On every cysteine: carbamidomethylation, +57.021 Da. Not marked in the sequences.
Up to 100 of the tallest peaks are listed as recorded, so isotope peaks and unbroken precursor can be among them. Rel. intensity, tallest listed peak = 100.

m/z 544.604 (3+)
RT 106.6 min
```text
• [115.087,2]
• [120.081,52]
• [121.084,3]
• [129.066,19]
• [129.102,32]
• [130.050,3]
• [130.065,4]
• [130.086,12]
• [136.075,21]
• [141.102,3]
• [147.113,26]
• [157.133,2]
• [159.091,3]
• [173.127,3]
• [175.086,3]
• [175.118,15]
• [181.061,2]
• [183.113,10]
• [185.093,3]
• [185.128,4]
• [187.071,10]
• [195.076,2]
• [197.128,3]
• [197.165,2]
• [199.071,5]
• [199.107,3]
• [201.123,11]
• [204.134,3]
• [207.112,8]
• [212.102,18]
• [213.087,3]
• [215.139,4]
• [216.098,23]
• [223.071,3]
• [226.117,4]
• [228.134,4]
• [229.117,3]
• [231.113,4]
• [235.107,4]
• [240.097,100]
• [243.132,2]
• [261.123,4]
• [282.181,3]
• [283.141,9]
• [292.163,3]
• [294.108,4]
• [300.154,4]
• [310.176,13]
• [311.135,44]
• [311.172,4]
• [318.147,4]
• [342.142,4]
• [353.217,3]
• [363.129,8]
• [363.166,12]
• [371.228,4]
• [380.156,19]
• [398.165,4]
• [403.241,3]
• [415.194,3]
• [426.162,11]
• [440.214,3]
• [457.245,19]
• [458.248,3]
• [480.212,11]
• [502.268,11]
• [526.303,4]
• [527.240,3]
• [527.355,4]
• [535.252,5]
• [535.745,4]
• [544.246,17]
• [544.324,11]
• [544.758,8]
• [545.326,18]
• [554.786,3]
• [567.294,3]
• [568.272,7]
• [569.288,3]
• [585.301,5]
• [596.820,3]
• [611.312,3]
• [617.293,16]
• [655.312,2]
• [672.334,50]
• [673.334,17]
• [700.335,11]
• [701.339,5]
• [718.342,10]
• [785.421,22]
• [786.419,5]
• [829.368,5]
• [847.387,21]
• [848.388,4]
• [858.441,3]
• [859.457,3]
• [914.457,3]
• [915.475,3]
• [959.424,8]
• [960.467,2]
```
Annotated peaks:
mz,ion
120.081,immonium F
121.084,immonium F 13C
129.102,y1-H2O
130.086,y1-NH3
136.075,immonium Y
147.113,y1
292.163,y2-H2O
310.176,y2
353.217,b3-H2O
363.166,int. SQF
371.228,b3
415.194,b7-H2O^2+
440.214,y3-NH3
457.245,y3
458.248,y3 13C
502.268,b4
567.294,y4-H2O
568.272,y4-NH3
585.301,y4
617.293,b5
655.312,y5-NH3
672.334,y5
673.334,y5 13C
700.335,b6-H2O
701.339,b6-H2O 13C
718.342,b6
785.421,y6
786.419,y6 13C
829.368,b7-H2O
847.387,b7
848.388,b7 13C
914.457,y7
960.467,b8
Leading candidate: KLEMDTELSQFYK
Confidence: 99%
Intensity explained: 43% | Species: Mus musculus | Observed mass: 1630.790 Da | Order not shown by the fragments: K1-E3

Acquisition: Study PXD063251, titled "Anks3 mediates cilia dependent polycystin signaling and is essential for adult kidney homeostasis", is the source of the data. Derived from Mus musculus. Sample conditions: strain: Pkd1 flox/flox; Pax8rtTA; TetOCre; material: primary kidney cell culture; extract: anti-Anks3 immunoprecipitate, 75 kDa gel band. Digestion: trypsin. Spectra were acquired on Q Exactive Plus.